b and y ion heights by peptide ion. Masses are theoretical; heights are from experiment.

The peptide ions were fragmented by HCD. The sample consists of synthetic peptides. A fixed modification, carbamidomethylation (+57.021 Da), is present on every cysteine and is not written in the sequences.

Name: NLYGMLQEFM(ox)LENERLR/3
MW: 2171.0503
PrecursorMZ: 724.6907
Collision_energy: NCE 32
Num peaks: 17
175.119 13 y1
228.134 49 b2
288.203 4 y2
391.198 27 b3
444.304 6 y3
448.219 4 b4
573.347 1 y4
612.314 12 y9^2
676.835 13 y10^2
687.390 7 y5
692.344 1 b6
740.864 19 y11^2
797.406 28 y12^2
816.432 3 y6
862.927 13 y13^2
891.437 79 y14^2
972.969 100 y15^2

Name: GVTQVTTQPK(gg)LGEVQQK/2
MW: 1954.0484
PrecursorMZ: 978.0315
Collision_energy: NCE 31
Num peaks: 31
147.113 2 y1
157.097 9 b2
258.145 16 b3
275.171 11 y2
386.203 26 b4
403.230 6 y3
485.272 18 b5
502.298 11 y4
570.822 8 y9^2
586.320 8 b6
631.341 3 y5
687.367 5 b7
688.362 27 y6
727.386 1 b13^2
735.899 1 y12^2
776.920 1 b14^2
785.433 3 y13^2
801.446 18 y7
815.426 6 b8
840.949 2 b15^2
899.987 2 y15^2
1043.584 5 y8
1140.637 100 y9
1267.700 2 b11
1268.696 7 y10
1324.722 2 b12
1369.743 13 y11
1453.765 3 b13
1470.791 21 y12
1552.833 2 b14
1569.859 5 y13

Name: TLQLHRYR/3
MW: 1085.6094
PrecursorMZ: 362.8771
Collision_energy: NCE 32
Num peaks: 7
175.119 83 y1
316.175 19 y4^2
338.182 19 y2
372.717 27 y5^2
436.746 72 y6^2
493.288 100 y7^2
494.283 26 y3